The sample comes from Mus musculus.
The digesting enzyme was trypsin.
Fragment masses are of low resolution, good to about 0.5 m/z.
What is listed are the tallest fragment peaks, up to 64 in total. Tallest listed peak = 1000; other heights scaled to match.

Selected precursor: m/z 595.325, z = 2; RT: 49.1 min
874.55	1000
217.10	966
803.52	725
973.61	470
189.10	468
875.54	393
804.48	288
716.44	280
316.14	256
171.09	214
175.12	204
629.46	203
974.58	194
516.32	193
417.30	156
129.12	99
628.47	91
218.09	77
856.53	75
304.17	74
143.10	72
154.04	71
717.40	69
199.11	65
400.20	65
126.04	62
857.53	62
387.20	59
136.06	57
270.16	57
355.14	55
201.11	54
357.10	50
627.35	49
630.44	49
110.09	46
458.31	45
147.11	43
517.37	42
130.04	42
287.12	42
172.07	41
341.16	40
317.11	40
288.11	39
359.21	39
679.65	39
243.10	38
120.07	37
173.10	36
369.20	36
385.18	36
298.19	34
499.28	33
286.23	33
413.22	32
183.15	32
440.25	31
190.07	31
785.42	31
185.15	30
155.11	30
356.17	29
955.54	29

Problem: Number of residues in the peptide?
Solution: Peptide length = 10 residues.

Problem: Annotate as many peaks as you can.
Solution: y1 +R (175.12); y2 +E (304.17); y7 (874.55); y8 +V (973.61); b2 +ES (217.10); b3 +V (316.14); b5 +SL (516.32); b6 +L (629.46); y2-H2O (286.23); y2-NH3 (287.12); y7-H2O (856.53); y8-H2O (955.54); b2-H2O (199.11); b3-H2O (298.19); b4-H2O (385.18); a2 (189.10); b5 isotope (517.37); b6 isotope (630.44); y7 isotope (875.54); y8 isotope (974.58)

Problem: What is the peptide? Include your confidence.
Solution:
1. ESVSLLEKER - 0.99

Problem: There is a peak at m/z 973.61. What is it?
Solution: The signal at m/z 973.61 corresponds to y8, namely the last 8 residues (VSLLEKER), charge 1+.

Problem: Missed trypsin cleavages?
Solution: The number of missed sites is 1: after K8.